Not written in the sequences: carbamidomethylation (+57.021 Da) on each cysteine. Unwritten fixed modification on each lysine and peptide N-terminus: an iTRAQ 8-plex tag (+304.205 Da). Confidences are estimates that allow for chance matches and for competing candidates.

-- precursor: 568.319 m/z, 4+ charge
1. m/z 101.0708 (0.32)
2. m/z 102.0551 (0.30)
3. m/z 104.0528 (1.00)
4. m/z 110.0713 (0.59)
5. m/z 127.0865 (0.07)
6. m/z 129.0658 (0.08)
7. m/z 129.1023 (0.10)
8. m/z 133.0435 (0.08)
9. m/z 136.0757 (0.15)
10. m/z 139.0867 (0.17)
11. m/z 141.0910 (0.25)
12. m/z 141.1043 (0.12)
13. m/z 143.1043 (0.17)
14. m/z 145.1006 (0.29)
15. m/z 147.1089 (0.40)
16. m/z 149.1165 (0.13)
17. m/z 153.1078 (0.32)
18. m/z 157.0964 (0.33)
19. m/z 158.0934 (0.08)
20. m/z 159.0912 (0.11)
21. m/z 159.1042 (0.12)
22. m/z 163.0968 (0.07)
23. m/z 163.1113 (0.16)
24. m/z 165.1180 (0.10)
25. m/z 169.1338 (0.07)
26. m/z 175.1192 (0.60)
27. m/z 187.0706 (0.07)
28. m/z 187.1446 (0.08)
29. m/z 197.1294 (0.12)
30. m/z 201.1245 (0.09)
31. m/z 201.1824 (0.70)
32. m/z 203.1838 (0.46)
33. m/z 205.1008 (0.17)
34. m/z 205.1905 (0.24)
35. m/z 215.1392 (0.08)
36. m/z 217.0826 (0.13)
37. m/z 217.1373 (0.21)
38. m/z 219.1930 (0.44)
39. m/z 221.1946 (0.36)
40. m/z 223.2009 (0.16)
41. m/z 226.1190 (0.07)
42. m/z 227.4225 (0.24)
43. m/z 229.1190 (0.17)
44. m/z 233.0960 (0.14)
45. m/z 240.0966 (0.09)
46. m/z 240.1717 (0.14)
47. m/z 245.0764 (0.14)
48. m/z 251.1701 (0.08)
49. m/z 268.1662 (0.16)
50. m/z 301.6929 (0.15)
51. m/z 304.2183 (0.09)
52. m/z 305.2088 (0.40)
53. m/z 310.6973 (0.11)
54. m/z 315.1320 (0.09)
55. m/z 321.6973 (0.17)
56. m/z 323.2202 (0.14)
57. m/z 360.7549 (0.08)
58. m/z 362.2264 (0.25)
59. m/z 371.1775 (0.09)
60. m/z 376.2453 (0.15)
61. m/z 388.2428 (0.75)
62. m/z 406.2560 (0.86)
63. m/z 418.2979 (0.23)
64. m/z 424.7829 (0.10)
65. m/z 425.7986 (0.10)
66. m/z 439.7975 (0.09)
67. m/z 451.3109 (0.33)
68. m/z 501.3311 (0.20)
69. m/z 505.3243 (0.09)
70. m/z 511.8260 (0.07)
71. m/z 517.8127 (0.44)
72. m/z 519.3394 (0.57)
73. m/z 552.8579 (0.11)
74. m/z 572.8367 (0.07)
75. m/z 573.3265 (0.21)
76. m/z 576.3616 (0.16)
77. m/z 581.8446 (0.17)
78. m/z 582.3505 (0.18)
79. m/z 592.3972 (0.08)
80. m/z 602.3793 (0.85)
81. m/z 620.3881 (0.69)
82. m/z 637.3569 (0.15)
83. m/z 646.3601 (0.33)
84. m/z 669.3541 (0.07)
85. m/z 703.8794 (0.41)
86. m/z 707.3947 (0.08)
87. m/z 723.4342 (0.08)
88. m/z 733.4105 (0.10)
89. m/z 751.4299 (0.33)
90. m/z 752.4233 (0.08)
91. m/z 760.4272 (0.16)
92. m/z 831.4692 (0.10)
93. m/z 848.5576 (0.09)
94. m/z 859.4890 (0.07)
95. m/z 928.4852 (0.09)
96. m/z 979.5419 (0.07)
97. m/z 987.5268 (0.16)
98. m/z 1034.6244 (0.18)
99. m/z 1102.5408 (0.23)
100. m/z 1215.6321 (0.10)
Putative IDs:
#1 TITMLDEQGEQLKR, confident
Calculated mass: 2269.2561 Da
Observed mass: 2269.247 Da
Residues the ladder does not order: G9-E10
Annotated peaks:
Imm-Q 101.07
Imm-E 102.06
Imm-M 104.05
y1-NH3 158.09
y1 175.12
y2 2+ 304.22
y3 2+ 360.75
b1 406.26
y4 2+ 424.78
b2-H2O 501.33
y6 2+ 517.81
b2 519.34
y7-H2O 2+ 572.84
y7-NH3 2+ 573.33
y7 2+ 581.84
y7 2+ iso1 582.35
a3 592.40
b3-H2O 602.38
b3 620.39
y8-H2O 2+ 637.36
y8 2+ 646.36
y9 2+ 703.88
a4 723.43
b4-H2O 733.41
b4 751.43
y10 2+ 760.43
y4 848.56
b6 979.54
y6 1034.62

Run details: The sample originates from Capra hircus. Recorded for this sample: strain: Anhui white goat; material: ovary; itraq mix: prepubertal and pubertal ovaries. Digestion protease: trypsin. The instrument was Q Exactive HF.